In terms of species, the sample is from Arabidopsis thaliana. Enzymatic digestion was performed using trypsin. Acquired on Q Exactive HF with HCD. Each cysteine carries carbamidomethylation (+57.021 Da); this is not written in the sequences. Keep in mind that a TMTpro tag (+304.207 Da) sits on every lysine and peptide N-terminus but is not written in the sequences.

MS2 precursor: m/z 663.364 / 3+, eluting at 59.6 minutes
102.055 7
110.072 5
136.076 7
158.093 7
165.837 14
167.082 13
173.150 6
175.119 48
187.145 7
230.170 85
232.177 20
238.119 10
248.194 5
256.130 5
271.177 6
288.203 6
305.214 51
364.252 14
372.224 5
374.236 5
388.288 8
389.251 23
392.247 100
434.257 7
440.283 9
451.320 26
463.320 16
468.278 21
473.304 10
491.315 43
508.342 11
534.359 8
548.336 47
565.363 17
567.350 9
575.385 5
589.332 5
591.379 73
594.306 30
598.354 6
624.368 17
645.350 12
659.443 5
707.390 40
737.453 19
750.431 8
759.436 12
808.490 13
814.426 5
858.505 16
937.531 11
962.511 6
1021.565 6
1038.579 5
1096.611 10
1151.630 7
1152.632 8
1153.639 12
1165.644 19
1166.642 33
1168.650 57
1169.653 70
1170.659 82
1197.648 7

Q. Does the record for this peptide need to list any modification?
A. Yes. What should be reported: oxidation on M12.

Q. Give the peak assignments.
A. 451.320 [y1], 598.354 [y2], 814.426 [y4], 392.247 [b1], 594.306 [b3], 707.390 [b4], 962.511 [b7], 534.359 [y2-CH4SO], 750.431 [y4-CH4SO], 1166.642 [y8-H2O], 364.252 [a1], 238.119 [int. PSA-H2O], 256.130 [int. PSA], 468.278 [int. PSAVL], 102.055 [Imm-E], 305.214 [whole tag]

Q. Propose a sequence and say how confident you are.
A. SSDIPSAVLSEM(ox)K
P(correct): 90%
Apparently also in the isolation window: YVGLAETIR (2+), giving 175.119 [y1], 288.203 [y2], 389.251 [y3], 567.350 [b2], 589.332 [y5], 624.368 [b3], 737.453 [b4], 759.436 [y7], 808.490 [b5], 858.505 [y8], 937.531 [b6], 1038.579 [b7]